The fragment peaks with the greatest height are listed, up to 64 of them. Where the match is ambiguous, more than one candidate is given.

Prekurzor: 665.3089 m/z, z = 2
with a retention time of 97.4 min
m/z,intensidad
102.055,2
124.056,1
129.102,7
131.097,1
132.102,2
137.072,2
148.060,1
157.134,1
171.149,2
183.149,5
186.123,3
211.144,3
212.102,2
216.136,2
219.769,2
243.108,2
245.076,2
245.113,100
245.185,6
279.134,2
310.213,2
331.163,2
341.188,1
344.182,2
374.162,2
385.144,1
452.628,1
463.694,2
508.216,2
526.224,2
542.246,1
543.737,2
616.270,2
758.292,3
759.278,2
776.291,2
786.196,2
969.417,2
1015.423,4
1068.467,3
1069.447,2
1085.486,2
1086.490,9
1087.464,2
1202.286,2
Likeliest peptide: GSGTANQC[Carbamidomethyl]PIVPE
ID confidence: confident
Not ruled out: -
Modified residues: carbamidomethylation on C8
Calculated monoisotopic mass: 1328.6031 Da
Mass error: +0.1 ppm
Specificity: one end was not made by the enzyme
Matched peaks:
- 148.060: y1
- 245.113: y2
- 344.182: y3
- 374.162: b5
- 616.270: b7
- 776.291: b8
- 1085.486: b11
- 758.292: b8-H2O
- 759.278: b8-NH3
- 969.417: b10-NH3
- 1068.467: b11-NH3
- 183.149: int(PI-CO)
- 211.144: int(PI)
- 243.108: int(NQ)
- 310.213: int(PIV)
- 102.055: imm(E)

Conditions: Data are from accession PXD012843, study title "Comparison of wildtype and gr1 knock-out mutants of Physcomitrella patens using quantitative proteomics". Sample organism: Physcomitrium patens. Conditions of this sample: material: protonema; treatment: high light; time: 1 h; mixed genotypes: wild type background (plastid roGFP2 sensor line) and gr1 knockout. The sample was digested using trypsin. Fragment spectra were generated by HCD and measured on Q Exactive.